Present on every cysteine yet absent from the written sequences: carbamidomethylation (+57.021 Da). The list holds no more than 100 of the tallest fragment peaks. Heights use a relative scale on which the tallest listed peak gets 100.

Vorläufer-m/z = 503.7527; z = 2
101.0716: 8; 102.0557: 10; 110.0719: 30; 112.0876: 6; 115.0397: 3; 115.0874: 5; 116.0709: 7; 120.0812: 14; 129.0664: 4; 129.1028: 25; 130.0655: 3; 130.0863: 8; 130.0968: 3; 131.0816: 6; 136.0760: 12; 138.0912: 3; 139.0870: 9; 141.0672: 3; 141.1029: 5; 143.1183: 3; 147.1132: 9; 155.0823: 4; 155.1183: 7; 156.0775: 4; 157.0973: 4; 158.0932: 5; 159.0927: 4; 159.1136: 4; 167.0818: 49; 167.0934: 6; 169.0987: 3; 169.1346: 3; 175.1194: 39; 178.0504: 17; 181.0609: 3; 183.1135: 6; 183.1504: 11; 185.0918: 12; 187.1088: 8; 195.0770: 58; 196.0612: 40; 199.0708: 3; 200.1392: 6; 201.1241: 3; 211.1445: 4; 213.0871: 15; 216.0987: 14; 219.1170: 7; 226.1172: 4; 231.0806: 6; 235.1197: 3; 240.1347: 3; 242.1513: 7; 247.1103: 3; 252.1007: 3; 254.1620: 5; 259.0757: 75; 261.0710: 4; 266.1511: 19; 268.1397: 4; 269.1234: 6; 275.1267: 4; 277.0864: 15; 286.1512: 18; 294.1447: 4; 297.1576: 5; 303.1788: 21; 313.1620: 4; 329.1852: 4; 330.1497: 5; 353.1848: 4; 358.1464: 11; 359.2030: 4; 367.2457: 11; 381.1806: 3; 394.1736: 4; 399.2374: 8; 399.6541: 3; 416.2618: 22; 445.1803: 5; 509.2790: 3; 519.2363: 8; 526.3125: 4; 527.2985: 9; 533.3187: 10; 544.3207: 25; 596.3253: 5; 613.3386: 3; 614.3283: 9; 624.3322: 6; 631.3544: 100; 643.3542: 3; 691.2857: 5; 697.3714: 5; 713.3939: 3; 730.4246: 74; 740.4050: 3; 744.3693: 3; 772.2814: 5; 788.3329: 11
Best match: EM(ox)VSQLQR, probability 99%
Modifications: oxidation on M2
Formula: C40H71N13O15S
Precursor error: -0.5 ppm
Matched intensity: 48%
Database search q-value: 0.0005
Neutral mass: 1005.491 Da
Residues the ladder does not order: E1-M2
Peaks accounted for: Imm-Q at 101.07, a1 at 102.06, Imm-R-NH3 at 112.09, y1-NH3 at 158.09, internal-VS-CO at 159.11, internal-VS-H2O at 169.10, y1 at 175.12, internal-VS at 187.11, b2-CH4SO at 213.09, internal-SQ at 216.10, internal-M(ox)V-CO at 219.12, internal-QL at 242.15, internal-M(ox)V at 247.11, b2-H2O at 259.08, b2 at 277.09, y2-NH3 at 286.15, y2 at 303.18, internal-SQL at 329.19, b3-H2O at 358.15, y3-NH3 at 399.24, y3 at 416.26, b4-H2O at 445.18, y4-H2O at 526.31, y4-NH3 at 527.30, y4 at 544.32, y5-H2O at 613.34, y5-NH3 at 614.33, y5 at 631.35, y6-NH3 at 713.39, y6 at 730.42

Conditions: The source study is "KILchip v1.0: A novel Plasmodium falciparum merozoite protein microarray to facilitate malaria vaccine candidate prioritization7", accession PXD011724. The protease used was trypsin. MS used: Q Exactive.